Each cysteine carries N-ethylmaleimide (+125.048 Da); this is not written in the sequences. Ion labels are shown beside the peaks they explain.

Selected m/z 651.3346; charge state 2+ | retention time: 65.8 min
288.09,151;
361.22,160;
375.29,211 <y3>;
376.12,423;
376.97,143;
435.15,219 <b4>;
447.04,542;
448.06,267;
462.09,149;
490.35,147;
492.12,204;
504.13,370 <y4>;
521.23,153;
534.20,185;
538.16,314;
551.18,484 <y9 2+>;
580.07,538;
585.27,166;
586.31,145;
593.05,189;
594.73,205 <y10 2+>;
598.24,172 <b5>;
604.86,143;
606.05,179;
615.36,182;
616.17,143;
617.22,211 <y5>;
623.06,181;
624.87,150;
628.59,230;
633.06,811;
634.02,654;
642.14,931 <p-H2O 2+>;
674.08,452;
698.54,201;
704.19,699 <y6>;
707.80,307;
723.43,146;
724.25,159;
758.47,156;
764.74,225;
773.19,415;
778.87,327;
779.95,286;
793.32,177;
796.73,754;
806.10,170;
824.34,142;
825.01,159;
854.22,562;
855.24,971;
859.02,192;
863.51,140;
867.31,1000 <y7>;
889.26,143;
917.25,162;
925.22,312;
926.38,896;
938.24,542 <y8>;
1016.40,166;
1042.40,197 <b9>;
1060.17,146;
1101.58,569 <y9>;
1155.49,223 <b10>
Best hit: ISYAYSLEDLK [99%]
Modifications: none
Molecular formula: C60H92N12O20
Theoretical neutral mass: 1300.6551 Da
Precursor mass error: -0.3 ppm
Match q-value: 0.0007
Measured neutral mass: 1300.655 Da
Stretches of unproven order: none

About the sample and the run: The proteins had been digested by trypsin. Precursors were fragmented using CID; instrument: Orbitrap Fusion Lumos. Expect fragment mass errors of up to 0.5 m/z.